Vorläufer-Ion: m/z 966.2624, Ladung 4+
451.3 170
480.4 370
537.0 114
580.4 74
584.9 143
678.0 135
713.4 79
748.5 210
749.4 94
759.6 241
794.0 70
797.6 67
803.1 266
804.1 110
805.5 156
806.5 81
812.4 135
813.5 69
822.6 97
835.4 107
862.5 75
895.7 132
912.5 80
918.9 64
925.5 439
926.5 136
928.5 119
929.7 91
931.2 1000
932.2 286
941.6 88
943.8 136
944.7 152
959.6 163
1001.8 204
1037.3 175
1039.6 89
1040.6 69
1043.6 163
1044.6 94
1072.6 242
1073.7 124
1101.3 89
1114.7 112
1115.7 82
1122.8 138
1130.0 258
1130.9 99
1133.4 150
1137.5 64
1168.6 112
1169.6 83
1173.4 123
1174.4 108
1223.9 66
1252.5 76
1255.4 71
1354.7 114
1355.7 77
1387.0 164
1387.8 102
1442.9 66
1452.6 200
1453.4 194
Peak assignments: 451.3 (y1 +K(tmtpro)), 580.4 (y2 +E), 748.5 (y4 +PA), 805.5 (y5 +G), 862.5 (y6 +G), 959.6 (y7 +P), 480.4 (y7^2), 1072.6 (y8 +I), 537.0 (y8^2), 1001.8 (y17^2), 1101.3 (y19^2 +QA), 1130.0 (y20^2 +G), 1173.4 (y21^2 +S), 713.4 (b4), 812.4 (b5 +V), 925.5 (b6 +I), 1039.6 (b7 +N), 1168.6 (b8 +E), 1354.7 (b10 +GE), 931.2 (b15^2), 1452.6 (b25^2), 941.6 (y7-H2O), 895.7 (y15^2 or b14^2), 1037.3 (y18^2 or b17^2), 749.4 (y4 isotope), 806.5 (y5 isotope), 813.5 (b5 isotope), 926.5 (b6 isotope), 1040.6 (b7 isotope), 1073.7 (y8 isotope), 1169.6 (b8 isotope), 1355.7 (b10 isotope)
Proposed peptide: (tmtpro)-GFGFVINEGEYSGQADPGIFISSIIPGGPAEK(tmtpro)
Certainty: secure
Alternatives: -
Mods: a TMTpro tag on the N-terminus and a TMTpro tag on K32
Chemical formula: C165[13C]14H271N37[15N]4O53
Mass error: +2.1 ppm
Explained intensity: 59%
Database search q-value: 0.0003

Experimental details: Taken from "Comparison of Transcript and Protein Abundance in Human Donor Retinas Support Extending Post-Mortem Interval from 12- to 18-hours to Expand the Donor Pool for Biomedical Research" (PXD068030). The sample was prepared from Homo sapiens. Experimental condition: material: retina (macular punch inferior to fovea); mixed in multiplex: post-mortem interval 12 h and 18 h, 7 donors; fraction: high pH fraction 32% acetonitrile. Proteins were cut into peptides with trypsin. The mass spectrometer used was Orbitrap Eclipse, with CID as the fragmentation method. The fragment scans are low resolution (about ±0.5 m/z).